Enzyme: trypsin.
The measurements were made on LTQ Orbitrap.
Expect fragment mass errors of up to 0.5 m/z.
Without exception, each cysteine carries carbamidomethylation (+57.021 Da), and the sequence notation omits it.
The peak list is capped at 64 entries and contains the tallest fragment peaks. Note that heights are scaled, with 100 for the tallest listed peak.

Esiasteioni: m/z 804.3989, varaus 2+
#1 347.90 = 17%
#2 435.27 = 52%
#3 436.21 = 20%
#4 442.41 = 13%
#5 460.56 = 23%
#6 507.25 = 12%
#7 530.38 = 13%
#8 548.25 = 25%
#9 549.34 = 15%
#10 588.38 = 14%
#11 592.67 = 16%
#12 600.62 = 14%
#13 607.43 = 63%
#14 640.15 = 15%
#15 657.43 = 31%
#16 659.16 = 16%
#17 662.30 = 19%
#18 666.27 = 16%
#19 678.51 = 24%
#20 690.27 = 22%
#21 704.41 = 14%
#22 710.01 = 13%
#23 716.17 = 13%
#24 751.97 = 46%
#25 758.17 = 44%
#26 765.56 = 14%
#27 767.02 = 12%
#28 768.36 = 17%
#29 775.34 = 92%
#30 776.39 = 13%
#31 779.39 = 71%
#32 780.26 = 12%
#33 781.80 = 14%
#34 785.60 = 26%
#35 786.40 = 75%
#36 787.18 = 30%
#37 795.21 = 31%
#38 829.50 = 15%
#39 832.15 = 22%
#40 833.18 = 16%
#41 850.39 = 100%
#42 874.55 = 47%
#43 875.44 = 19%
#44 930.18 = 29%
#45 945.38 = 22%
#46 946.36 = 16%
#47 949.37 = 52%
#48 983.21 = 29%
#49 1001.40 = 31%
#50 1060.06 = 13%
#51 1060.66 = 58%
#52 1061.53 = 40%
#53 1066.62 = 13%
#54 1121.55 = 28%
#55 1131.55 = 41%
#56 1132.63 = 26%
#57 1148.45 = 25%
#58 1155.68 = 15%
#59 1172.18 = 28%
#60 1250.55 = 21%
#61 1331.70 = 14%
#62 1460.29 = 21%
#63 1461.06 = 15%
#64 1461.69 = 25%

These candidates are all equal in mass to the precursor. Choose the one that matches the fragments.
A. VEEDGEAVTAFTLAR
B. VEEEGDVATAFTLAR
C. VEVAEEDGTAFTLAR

Which one? B, VEEEGDVATAFTLAR. Ion matches (b and y): 13 for A, 15 for B and 10 for C.

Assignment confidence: firm, 99%
Labelled peaks:
m/z 607.43: y5
m/z 659.16: b6
m/z 690.27: y13++
m/z 758.17: b7
m/z 779.39: y7
m/z 780.26: y7 isotope
m/z 795.21: parent-H2O++
m/z 850.39: y8
m/z 949.37: y9
m/z 1001.40: b10
m/z 1121.55: y11
m/z 1148.45: b11
m/z 1250.55: y12